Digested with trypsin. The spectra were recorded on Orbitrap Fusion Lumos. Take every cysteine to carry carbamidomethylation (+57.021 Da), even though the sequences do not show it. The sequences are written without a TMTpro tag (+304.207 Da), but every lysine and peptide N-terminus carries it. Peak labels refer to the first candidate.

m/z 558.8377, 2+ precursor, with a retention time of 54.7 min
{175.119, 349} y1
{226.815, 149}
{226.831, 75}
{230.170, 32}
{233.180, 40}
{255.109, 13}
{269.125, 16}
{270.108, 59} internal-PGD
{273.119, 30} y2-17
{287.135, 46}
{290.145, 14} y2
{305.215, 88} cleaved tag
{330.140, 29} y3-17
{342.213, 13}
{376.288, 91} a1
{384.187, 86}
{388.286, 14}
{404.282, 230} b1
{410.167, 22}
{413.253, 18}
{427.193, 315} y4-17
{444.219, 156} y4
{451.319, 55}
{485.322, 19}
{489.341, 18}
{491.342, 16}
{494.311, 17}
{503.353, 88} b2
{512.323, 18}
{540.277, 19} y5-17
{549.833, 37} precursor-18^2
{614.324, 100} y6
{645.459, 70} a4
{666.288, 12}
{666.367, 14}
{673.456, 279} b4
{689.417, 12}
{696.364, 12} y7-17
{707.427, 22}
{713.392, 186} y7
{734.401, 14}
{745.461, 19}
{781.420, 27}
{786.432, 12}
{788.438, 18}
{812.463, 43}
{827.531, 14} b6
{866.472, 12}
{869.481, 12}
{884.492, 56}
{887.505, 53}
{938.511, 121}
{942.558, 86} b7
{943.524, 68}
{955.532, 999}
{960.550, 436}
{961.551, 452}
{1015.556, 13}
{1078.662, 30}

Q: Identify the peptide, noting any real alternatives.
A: VVGLPGDR (99%)